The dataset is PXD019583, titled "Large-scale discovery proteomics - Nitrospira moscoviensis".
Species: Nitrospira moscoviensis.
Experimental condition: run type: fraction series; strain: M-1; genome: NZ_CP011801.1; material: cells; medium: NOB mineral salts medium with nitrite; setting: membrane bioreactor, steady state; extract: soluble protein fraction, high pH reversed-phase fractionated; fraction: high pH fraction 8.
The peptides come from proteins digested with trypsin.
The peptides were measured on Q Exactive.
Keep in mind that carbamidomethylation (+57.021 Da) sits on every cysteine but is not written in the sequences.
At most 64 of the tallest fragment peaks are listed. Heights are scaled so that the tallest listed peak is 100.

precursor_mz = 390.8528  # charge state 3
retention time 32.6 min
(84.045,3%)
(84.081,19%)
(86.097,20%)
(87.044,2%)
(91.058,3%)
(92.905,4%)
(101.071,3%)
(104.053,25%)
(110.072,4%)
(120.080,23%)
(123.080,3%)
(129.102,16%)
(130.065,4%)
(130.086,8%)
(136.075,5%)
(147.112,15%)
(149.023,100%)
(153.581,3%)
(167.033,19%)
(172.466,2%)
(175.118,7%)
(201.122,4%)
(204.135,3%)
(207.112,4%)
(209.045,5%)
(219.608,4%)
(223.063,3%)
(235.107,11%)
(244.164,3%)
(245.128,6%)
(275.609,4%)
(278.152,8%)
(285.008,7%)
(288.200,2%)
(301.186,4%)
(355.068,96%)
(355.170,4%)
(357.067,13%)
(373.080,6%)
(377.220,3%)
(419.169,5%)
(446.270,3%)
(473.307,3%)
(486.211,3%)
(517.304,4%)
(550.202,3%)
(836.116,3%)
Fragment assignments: y1 +K at 147.112, y2 +M at 278.152, y3 +V at 377.220, b4 at 550.202, b4++ at 275.609, y1-H2O at 129.102, y1-NH3 at 130.086, b4-CH4SO at 486.211, K-NH3 immonium at 84.081, M immonium at 104.053, F immonium at 120.080
Ranking:
1. M(+15.99)MRDPFVMK [uncertain, 50%]
2. MM(+15.99)RDPFVMK [uncertain, 45%]
The site of the modification is ambiguous.
Protein: Pyruvate:ferredoxin oxidoreductase alpha subunit (porA, A0A0K2G8Q9)
Measured neutral mass: 1169.537 Da